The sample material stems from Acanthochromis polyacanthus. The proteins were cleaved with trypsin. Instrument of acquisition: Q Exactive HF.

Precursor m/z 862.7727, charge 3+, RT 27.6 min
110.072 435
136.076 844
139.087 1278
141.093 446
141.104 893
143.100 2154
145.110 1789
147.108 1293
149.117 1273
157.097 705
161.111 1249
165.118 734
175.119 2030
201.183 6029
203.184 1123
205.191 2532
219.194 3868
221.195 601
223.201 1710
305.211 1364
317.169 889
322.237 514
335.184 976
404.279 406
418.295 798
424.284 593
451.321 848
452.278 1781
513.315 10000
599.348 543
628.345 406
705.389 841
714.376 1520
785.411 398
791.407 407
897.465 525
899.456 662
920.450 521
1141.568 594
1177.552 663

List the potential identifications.
(itraq8)-FFDANYDGK(itraq8)EYDPVAAR [very strong, 99%]

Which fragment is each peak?
513.315 = y5; 175.119 = y1; 452.278 = b1; 714.376 = b3; 305.211 = whole tag; 136.076 = imm(Y); 705.389 = y10(2+); 1177.552 = b7; 899.456 = b5; 424.284 = a1; 599.348 = b2; 920.450 = y8; 791.407 = y7; 628.345 = y6; 785.411 = b4

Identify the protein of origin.
Microtubule-associated protein, RP/EB family, member 2 (A0A3Q1G1N0), residues 157 to 173.